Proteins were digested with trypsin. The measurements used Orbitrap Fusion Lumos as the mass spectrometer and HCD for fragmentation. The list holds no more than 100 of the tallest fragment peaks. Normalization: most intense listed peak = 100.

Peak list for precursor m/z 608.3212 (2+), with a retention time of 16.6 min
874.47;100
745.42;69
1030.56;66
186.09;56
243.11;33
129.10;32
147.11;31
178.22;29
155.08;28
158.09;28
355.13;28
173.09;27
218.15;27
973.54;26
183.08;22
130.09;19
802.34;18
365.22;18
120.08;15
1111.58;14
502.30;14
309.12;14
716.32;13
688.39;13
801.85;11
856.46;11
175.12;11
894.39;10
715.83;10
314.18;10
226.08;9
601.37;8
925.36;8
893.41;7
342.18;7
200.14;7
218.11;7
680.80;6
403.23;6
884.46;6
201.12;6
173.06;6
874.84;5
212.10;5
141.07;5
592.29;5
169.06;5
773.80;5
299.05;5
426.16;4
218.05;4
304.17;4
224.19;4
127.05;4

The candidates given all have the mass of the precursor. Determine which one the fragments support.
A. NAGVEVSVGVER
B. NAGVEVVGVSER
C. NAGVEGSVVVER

Answer: C (NAGVEGSVVVER). The matched b and y ions number 10 for A, 9 for B and 13 for C.

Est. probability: 99%
Annotated peaks: 874.47 is y8; 745.42 is y7; 1030.56 is y10; 186.09 is b2; 243.11 is b3; 158.09 is a2; 973.54 is y9; 502.30 is y4; 688.39 is y6; 856.46 is y8-H2O; 175.12 is y1; 314.18 is a4; 226.08 is b3-NH3; 601.37 is y5; 342.18 is b4; 403.23 is y3; 169.06 is b2-NH3; 304.17 is y2